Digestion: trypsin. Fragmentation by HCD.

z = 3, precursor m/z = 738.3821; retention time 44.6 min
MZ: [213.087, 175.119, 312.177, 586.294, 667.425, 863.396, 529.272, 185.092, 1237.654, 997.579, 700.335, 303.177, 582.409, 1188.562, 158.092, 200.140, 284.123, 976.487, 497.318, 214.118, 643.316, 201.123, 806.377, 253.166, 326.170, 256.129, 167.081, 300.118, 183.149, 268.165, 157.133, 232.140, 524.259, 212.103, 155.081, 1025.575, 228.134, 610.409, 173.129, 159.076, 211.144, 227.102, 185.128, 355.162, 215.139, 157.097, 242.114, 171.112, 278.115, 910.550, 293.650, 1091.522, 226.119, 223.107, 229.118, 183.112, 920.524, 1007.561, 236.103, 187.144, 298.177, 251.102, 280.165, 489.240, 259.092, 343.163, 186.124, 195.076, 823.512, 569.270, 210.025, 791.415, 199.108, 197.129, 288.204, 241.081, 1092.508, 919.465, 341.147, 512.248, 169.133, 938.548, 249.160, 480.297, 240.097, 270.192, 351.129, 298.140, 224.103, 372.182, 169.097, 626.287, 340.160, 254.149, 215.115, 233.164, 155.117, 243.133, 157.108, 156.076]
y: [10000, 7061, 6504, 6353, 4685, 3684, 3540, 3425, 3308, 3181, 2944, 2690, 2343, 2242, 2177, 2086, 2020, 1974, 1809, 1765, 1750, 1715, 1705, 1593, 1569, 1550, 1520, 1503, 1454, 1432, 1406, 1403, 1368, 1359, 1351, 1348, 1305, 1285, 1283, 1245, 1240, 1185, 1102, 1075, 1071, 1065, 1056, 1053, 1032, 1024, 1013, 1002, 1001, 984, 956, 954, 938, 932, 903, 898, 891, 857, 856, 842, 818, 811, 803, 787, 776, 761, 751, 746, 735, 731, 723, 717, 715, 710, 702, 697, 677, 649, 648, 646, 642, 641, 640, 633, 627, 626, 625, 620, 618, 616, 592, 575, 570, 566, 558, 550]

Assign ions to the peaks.
175.119: y1 +R, 232.140: y2 +G, 303.177: y3 +A, 489.240: y4 +E(cam), 586.294: y5 +P, 293.650: y5++, 700.335: y6 +N, 863.396: y7 +Y, 976.487: y8 +I, 1091.522: y9 +D, 1188.562: y10 +P, 270.192: b2 +LR, 497.318: b4 +LN, 249.160: b4++, 610.409: b5 +I, 667.425: b6 +G, 938.548: b9 +PSS, 1025.575: b10 +S, 1237.654: b12 +PD, 157.108: y1-H2O, 158.092: y1-NH3, 215.115: y2-NH3, 569.270: y5-NH3, 253.166: b2-NH3, 480.297: b4-NH3, 920.524: b9-H2O, 1007.561: b10-H2O, 582.409: a5, 910.550: a9, 997.579: a10, 224.103: internal-GPS-H2O, 242.114: internal-GPS, 268.165: internal-IGP, 300.118: internal-SPD, 326.170: internal-PDI, 355.162: internal-PE(cam)A

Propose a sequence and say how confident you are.
LRLNIGPSSSPDIYNPE(cam)AGR, probability 0.85